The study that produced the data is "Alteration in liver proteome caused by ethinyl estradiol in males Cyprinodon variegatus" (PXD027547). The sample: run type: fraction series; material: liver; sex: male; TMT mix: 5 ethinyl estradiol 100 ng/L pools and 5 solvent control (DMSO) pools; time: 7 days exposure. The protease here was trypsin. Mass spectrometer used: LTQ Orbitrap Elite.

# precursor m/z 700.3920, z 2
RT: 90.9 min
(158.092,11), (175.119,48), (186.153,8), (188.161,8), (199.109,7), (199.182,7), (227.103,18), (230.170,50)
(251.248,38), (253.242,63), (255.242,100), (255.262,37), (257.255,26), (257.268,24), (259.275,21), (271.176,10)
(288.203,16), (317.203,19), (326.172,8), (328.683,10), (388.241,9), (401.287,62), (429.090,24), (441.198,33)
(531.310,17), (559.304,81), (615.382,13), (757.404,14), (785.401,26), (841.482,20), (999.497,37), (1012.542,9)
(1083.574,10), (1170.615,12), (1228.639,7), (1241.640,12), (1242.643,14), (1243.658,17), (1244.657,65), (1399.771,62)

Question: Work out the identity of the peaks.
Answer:
mz,ion
158.092,y1-17
175.119,y1
230.170,whole tag
271.176,y2-17
288.203,y2
317.203,b1
326.172,internal PEV
388.241,b2
401.287,y3
441.198,internal PEVD
531.310,a4
559.304,b4
615.382,y5
757.404,a6
785.401,b6
841.482,y7
999.497,b8
1012.542,y9
1083.574,y10
1399.771,prec

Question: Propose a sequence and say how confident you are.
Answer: {"(tmt)-SAGNPEVDIIR": "high, 99%"}